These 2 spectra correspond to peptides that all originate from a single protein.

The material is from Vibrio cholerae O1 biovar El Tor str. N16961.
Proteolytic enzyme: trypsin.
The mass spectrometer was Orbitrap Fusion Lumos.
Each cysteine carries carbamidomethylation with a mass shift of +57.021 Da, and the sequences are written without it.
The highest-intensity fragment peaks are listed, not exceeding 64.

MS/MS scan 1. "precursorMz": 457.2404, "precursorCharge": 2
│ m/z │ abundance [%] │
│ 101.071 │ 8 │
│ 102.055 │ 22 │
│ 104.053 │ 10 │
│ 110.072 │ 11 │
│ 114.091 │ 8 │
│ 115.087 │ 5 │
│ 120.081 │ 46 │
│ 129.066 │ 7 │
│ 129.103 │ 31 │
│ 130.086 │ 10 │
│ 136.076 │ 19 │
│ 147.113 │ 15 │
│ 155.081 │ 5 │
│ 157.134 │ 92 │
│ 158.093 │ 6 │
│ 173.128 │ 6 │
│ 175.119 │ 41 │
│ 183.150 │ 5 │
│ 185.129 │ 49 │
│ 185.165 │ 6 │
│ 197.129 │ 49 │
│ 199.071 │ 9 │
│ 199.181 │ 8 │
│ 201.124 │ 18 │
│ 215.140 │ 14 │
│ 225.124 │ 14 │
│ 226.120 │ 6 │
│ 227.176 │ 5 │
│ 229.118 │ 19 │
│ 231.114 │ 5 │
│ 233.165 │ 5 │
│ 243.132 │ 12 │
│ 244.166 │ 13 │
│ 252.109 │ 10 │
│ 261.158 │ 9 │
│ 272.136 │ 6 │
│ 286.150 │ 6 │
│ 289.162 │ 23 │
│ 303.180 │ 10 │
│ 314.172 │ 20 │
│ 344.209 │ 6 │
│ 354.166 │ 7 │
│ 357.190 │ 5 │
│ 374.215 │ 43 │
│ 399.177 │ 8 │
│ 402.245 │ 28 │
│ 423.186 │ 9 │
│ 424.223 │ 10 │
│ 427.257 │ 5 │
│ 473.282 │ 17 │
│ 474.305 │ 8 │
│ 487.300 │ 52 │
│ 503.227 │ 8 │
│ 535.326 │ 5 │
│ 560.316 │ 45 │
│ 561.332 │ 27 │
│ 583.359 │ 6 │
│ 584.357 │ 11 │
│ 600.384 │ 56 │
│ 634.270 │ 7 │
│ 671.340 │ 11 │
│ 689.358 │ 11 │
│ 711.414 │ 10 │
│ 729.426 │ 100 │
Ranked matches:
1) (-17.03)-QIESALNR: near certain, 99%
Labelled peaks: 197.129 is a2, 560.316 is y5, 175.119 is y1, 402.245 is y3, 289.162 is y2, 102.055 is immonium E, 473.282 is y4, 225.124 is b2, 689.358 is y6, 423.186 is b4-18, 101.071 is immonium Q, 354.166 is b3, 272.136 is y2-17, 158.093 is y1-17
Likely interfering peptide: ALELLAQR [z=2] - 185.129 is b2, 303.180 is y2, 314.172 is b3, 374.215 is y3, 427.257 is b4, 487.300 is y4, 600.384 is y5, 729.426 is y6

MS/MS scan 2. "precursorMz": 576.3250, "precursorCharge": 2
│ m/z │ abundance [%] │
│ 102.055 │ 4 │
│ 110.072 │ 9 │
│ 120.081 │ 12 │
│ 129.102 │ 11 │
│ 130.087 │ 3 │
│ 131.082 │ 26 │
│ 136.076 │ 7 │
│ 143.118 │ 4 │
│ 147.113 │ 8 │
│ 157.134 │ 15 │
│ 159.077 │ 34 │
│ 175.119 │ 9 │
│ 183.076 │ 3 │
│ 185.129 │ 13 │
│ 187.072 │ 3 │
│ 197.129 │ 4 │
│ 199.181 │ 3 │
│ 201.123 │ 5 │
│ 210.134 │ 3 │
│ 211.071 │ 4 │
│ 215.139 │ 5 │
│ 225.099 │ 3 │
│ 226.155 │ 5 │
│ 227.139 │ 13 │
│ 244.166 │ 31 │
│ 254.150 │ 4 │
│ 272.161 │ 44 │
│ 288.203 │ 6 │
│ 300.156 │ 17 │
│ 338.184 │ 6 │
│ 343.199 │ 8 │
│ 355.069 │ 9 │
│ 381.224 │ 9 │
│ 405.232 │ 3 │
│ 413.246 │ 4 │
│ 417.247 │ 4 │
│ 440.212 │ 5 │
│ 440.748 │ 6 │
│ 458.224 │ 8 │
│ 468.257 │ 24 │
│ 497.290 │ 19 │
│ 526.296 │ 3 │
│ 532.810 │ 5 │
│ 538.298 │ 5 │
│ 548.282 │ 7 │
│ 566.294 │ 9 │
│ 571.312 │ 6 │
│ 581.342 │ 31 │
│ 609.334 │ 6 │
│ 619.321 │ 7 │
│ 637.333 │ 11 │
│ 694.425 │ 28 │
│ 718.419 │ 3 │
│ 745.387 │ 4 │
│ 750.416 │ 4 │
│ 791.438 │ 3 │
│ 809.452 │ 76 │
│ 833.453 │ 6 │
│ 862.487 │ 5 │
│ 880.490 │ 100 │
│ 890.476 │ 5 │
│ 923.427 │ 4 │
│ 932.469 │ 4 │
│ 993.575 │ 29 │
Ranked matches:
1) SALADLLSHPK: near certain, 99%
Labelled peaks: 880.490 is y8, 809.452 is y7, 272.161 is b3, 159.077 is b2, 244.166 is y2, 581.342 is y5, 993.575 is y9, 694.425 is y6, 131.082 is a2, 468.257 is y4, 497.290 is y9^2, 300.156 is int. LAD, 157.134 is int. AL-28, 227.139 is y2-17, 185.129 is int. AL, 129.102 is y1-18, 110.072 is immonium H, 381.224 is y3, 458.224 is b5, 147.113 is y1, 343.199 is b4, 440.748 is y8^2, 338.184 is int. LSH, 571.312 is b6, 440.212 is b5-18, 201.123 is int. LS, 862.487 is y8-18, 890.476 is b9-18, 226.155 is y2-18, 532.810 is y10^2, 254.150 is b3-18, 225.099 is int. SH, 130.087 is y1-17, 187.072 is int. AD, 405.232 is y7^2, 791.438 is y7-18

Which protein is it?
Uncharacterized protein (VC_1150, Q9KSV6).

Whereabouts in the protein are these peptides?
SALADLLSHPK (169-179), QIESALNR (180-187).

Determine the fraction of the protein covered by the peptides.
They cover 19 of 201 residues (9%).